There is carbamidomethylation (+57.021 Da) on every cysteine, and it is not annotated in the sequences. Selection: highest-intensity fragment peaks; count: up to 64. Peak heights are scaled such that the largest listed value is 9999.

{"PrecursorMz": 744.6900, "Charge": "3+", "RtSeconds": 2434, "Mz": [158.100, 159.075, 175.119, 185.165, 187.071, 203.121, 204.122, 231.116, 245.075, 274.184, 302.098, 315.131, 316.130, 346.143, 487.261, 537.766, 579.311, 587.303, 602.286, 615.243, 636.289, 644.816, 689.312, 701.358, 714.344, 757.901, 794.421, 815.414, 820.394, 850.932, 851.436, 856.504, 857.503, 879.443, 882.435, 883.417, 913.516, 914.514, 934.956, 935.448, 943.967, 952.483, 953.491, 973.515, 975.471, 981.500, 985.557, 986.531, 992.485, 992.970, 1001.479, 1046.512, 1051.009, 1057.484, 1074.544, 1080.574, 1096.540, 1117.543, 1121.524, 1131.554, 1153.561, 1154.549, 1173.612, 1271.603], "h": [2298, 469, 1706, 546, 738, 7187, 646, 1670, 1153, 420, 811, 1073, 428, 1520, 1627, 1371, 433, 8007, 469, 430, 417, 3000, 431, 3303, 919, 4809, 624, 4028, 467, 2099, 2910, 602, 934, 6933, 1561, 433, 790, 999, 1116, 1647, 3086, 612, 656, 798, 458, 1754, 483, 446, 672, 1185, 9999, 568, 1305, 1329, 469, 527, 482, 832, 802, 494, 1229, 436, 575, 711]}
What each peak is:
m/z 175.12: y1 +R
m/z 487.26: y5
m/z 537.77: y11^2
m/z 587.30: y12^2 +V
m/z 644.82: y13^2 +D
m/z 701.36: y14^2 +I
m/z 757.90: y15^2 +L
m/z 815.41: y16^2 +D
m/z 850.93: y17^2 +A
m/z 879.44: y18^2 +G
m/z 943.97: y19^2 +E
m/z 1001.48: y20^2 +D
m/z 1051.01: y21^2 +V
m/z 231.12: b2 +MV
m/z 346.14: b3 +D
m/z 1271.60: y13-NH3
m/z 934.96: y19-H2O^2
m/z 935.45: y19-NH3^2
m/z 992.97: y20-NH3^2
m/z 203.12: a2
m/z 159.08: AS internal
m/z 187.07: EG internal
m/z 302.10: DEG internal
m/z 204.12: a2 M+1
Candidate: MVDEGADLIDVGGESTRPGASR
Confidence: confident, 99%
Modified residues: none | Calculated mass: 2231.0488 Da | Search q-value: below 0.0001 | Protein: Dihydropteroate synthase (folP, Q0RB55) | Location: 45-66 | Taxon: Frankia alni | Order not shown by the fragments: G12-R17, P18-S21
Probable co-eluting peptide: IRDEEAPAVVGGSTGGSASGLFR [z=3] - b6 714.34, y8 794.42, y9 851.44, b8 882.44, y10 952.48, b9 981.50, b10 1080.57, y12 1096.54, y13 1153.56

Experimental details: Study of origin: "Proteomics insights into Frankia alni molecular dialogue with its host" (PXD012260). Organism(s): Frankia alni ACN14a. Experimental condition: strain: ACN14a. Cleaved with trypsin. Acquisition was done on Q Exactive.